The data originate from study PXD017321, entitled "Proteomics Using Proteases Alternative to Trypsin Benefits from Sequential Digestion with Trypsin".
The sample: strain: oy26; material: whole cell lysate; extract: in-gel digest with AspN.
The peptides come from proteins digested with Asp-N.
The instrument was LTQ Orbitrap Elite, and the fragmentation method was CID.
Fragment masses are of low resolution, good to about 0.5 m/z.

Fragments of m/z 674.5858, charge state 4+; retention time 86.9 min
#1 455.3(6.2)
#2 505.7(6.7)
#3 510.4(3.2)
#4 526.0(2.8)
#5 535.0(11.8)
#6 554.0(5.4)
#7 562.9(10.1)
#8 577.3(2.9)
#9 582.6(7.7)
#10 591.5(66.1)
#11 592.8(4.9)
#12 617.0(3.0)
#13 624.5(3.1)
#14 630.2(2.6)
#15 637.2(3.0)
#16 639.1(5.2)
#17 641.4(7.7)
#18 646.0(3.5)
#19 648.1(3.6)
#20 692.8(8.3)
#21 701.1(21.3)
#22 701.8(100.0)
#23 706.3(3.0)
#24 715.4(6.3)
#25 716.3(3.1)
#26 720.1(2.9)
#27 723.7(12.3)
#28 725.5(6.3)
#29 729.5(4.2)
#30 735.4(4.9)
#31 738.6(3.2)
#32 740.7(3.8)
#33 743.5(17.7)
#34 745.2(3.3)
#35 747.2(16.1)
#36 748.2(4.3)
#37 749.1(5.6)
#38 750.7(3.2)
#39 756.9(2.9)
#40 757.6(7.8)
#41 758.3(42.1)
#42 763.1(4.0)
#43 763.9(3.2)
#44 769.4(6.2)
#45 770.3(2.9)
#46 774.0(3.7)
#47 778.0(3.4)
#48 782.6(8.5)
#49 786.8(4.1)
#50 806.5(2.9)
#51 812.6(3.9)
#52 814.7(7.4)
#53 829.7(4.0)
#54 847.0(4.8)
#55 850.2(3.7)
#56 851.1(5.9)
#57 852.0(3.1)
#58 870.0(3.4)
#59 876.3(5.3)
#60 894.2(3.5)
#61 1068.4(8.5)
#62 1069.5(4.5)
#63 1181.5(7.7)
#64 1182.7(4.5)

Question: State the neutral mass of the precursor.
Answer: Applying (m/z − 1.00728) × 4 yields 2694.314 Da.

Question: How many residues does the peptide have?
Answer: Residues: 25.

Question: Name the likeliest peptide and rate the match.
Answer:
  DYFKNDTLAIIGYGSQGHGQGLNAR | 0.99

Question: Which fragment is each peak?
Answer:
y7: 715.4
y11 2+: 562.9
y14 2+: 701.8
b9: 1068.4
b9 2+: 535.0
y12 2+ or b10 2+: 591.5
y14-NH3 2+ or y14-H2O 2+: 692.8
y15 2+ or b13 2+: 758.3
y7 13C: 716.3
b9 13C: 1069.5

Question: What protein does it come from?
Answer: Probable ketol-acid reductoisomerase, mitochondrial (ilv5, P78827), residues 80 to 104.

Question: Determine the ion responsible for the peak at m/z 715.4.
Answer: m/z 715.4 is assigned as y7, that is, the last 7 residues (GQGLNAR), charge 1+.

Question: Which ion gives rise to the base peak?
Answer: The peak at m/z 701.8 is the ion y14 2+, which here means the last 14 residues (GYGSQGHGQGLNAR), charge 2+.

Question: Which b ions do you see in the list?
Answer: b9.